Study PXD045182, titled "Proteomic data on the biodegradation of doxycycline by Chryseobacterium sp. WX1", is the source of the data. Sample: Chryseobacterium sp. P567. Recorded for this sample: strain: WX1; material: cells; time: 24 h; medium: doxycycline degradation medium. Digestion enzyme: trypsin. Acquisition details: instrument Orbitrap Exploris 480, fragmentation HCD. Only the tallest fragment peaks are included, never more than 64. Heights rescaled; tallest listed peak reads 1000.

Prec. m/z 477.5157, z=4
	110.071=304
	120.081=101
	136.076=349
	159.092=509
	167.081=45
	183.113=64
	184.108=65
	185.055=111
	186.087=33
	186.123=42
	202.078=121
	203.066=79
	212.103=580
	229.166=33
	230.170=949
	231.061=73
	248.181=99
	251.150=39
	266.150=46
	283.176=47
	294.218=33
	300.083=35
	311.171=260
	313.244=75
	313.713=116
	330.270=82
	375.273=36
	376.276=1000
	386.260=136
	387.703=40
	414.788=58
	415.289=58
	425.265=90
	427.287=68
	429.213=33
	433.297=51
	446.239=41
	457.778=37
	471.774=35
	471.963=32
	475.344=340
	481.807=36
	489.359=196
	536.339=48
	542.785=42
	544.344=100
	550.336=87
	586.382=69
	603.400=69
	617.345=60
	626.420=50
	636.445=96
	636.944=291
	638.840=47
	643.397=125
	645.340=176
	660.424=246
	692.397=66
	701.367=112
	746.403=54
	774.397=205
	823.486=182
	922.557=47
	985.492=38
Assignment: DDWK(+229.16)PNVYGQVK(+229.16), probability 99%
Mods: a TMT 6/10/11-plex tag on K4 and a TMT 6/10/11-plex tag on K12
Formula: C82[13C]8H137N19[15N]2O24
Intensity explained: 52%
Order taken from the database: W3-K4, P5-N6
Assigned peaks:
imm Y 136.076
imm W 159.092
a2 203.066
whole tag 230.170
b2 231.061
int PNV 311.171
y1 376.276
b4²⁺ 387.703
y2 475.344
b7²⁺ 542.785
y3 603.400
y4-NH3 643.397
y4 660.424
a4 746.403
b4 774.397
y5 823.486
y6 922.557
b6 985.492